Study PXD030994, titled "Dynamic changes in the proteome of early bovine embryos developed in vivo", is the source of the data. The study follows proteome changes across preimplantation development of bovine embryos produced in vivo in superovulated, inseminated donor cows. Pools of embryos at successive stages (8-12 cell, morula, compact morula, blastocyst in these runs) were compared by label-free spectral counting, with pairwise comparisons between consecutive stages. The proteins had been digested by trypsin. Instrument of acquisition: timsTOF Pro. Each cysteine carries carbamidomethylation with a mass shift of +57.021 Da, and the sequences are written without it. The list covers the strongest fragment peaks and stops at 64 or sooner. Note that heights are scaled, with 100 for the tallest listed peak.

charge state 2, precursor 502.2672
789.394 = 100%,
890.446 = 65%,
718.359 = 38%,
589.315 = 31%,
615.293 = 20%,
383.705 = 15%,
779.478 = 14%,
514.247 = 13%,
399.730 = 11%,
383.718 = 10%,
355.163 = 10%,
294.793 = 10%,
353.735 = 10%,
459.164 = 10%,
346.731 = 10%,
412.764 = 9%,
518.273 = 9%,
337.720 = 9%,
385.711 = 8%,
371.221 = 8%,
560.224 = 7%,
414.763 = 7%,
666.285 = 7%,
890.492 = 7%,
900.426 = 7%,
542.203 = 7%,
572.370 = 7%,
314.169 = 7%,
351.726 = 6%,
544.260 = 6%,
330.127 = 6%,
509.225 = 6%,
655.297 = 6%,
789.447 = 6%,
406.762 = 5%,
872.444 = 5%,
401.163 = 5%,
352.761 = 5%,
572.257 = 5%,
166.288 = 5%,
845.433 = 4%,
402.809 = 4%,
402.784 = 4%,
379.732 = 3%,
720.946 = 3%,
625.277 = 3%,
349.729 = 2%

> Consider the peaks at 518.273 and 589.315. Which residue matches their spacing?
For a gap of 71.042, the match is alanine (A), with residue mass 71.037.

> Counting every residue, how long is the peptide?
Its length is 9 residues.

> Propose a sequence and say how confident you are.
LTAEAEELK
Confidence in the match: 90%
Close rivals: nothing close

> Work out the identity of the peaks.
[(518.273, "y4"), (589.315, "y5"), (718.359, "y6"), (789.394, "y7"), (890.446, "y8"), (615.293, "b6"), (371.221, "y3-H2O"), (330.127, "internal EAE"), (401.163, "internal AEAE")]

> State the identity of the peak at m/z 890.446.
The annotation at m/z 890.446 is y8, which stands for the last 8 residues (TAEAEELK), charge 1+.

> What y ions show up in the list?
y4, y5, y6, y7 and y8.

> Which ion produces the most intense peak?
That's y7 at m/z 789.394, in other words the last 7 residues (AEAEELK), charge 1+.